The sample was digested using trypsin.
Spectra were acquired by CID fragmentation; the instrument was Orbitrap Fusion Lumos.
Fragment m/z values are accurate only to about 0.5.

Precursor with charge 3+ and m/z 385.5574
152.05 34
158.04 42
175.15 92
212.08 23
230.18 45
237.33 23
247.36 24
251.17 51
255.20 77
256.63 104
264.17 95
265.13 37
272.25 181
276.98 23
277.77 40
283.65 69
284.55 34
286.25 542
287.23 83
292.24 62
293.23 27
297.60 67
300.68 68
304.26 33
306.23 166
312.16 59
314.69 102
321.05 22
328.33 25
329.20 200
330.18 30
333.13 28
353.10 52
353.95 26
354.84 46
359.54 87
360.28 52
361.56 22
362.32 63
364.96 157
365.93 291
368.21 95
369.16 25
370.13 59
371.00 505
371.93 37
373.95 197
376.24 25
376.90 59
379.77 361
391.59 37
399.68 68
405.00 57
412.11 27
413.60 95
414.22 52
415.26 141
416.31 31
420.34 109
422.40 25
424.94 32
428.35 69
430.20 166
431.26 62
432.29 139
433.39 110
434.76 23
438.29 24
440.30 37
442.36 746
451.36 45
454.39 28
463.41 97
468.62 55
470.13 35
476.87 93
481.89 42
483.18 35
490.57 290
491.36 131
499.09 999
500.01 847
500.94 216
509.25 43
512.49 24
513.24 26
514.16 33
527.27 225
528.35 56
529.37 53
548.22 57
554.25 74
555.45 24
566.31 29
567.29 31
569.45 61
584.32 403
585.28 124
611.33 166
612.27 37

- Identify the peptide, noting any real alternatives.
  {"[TMT6plex]-GQRGPTGPR": "high, 99%"}

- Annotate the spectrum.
  175.15 y1
264.17 y5^2
272.25 y2
286.25 b3^2
314.69 b4^2
329.20 y3
371.00 y7^2
379.77 precursor-18^3
415.26 b2
416.31 b2 13C
430.20 y4
431.26 y4 13C
442.36 b7^2
527.27 y5
528.35 y5 13C
584.32 y6
585.28 y6 13C

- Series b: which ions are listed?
  b2, b3, b4 and b7.